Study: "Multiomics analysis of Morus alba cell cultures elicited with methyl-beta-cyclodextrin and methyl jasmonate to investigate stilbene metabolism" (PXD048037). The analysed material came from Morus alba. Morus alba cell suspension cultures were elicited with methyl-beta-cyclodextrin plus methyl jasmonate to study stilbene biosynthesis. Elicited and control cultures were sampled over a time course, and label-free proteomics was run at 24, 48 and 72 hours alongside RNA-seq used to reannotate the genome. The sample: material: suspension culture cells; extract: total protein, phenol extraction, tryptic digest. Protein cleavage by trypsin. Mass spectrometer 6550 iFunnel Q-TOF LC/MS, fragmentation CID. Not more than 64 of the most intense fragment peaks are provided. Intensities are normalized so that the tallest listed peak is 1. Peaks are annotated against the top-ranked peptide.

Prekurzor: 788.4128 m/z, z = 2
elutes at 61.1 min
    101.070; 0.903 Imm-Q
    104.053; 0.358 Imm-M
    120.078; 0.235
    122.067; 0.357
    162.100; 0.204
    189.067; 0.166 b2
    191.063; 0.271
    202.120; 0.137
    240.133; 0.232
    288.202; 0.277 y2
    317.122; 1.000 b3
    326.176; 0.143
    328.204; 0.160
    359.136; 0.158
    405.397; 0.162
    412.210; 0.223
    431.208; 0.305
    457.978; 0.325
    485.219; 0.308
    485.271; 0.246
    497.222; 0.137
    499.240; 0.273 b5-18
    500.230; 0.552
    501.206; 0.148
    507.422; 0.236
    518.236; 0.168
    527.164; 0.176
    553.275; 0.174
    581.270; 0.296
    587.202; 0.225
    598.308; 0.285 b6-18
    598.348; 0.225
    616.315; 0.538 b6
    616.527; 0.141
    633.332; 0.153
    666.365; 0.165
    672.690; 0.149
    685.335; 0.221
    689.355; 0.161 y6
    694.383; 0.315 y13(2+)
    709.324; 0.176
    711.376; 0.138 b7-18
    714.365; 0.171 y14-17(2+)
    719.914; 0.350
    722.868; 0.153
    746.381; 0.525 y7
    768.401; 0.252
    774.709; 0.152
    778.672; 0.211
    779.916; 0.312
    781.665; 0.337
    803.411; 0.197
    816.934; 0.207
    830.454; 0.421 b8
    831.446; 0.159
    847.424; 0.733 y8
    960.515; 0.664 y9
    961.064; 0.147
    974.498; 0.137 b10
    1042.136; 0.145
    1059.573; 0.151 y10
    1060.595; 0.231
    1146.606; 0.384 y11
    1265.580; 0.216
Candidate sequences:
  MGQLSVLTGSQGEIR 99%
PTMs: none | Elemental formula: C65H114N20O23S | Theoretical neutral mass: 1574.8086 Da | Mass error: +1.5 ppm | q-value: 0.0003 | Neutral mass: 1574.811 Da